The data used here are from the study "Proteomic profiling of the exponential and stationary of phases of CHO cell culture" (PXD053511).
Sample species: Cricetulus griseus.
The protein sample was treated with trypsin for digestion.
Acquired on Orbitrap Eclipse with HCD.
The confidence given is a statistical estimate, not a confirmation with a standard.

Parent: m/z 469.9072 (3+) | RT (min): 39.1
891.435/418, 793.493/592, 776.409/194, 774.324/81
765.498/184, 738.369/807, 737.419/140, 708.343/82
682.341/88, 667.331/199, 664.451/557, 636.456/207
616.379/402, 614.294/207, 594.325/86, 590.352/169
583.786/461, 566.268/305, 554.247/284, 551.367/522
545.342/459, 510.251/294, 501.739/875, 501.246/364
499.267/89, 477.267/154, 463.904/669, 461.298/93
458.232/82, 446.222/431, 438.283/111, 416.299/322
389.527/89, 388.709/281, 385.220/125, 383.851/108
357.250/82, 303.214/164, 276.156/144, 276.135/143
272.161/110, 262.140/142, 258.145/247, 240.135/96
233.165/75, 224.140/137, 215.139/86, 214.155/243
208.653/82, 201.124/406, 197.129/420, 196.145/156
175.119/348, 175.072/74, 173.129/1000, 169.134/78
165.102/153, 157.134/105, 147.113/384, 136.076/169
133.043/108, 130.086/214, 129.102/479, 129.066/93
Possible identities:
1. QLFQDC[Carbamidomethyl]AEIKR, 0.99
PTMs: carbamidomethylation on C6 | Backbone bonds with an ion: 9 of 10 | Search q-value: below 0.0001 | Observed mass: 1406.700 Da | Order not fixed by the main ion series: Q1-L2
Marked peaks:
891.435/418 [y7], 793.493/592 [n/a], 776.409/194 [y6], 774.324/81 [b6-H2O]
765.498/184 [n/a], 738.369/807 [n/a], 737.419/140 [n/a], 708.343/82 [n/a]
682.341/88 [n/a], 667.331/199 [n/a], 664.451/557 [n/a], 636.456/207 [n/a]
616.379/402 [y5], 614.294/207 [b5-H2O], 594.325/86 [n/a], 590.352/169 [n/a]
583.786/461 [y9(2+)], 566.268/305 [n/a], 554.247/284 [n/a], 551.367/522 [n/a]
545.342/459 [y4], 510.251/294 [y8(2+)], 501.739/875 [y8-NH3(2+)], 501.246/364 [y8-H2O(2+)]
499.267/89 [b4-H2O], 477.267/154 [n/a], 463.904/669 [parent-H2O(3+)], 461.298/93 [n/a]
458.232/82 [n/a], 446.222/431 [y7(2+)], 438.283/111 [n/a], 416.299/322 [y3]
389.527/89 [y9(3+)], 388.709/281 [y6(2+)], 385.220/125 [n/a], 383.851/108 [n/a]
357.250/82 [n/a], 303.214/164 [y2], 276.156/144 [n/a], 276.135/143 [n/a]
272.161/110 [n/a], 262.140/142 [n/a], 258.145/247 [n/a], 240.135/96 [n/a]
233.165/75 [n/a], 224.140/137 [b2-H2O], 215.139/86 [n/a], 214.155/243 [a2]
208.653/82 [y3(2+)], 201.124/406 [n/a], 197.129/420 [n/a], 196.145/156 [n/a]
175.119/348 [y1], 175.072/74 [n/a], 173.129/1000 [n/a], 169.134/78 [n/a]
165.102/153 [n/a], 157.134/105 [n/a], 147.113/384 [n/a], 136.076/169 [n/a]
133.043/108 [C(cam) immonium], 130.086/214 [n/a], 129.102/479 [n/a], 129.066/93 [n/a]
Probable second peptide in the scan: RLPALLEK, charge 2, m/z 470.30; its peaks: y1 147.11, y2 276.16, b4 438.28, b5 551.37, b6 664.45, b7 793.49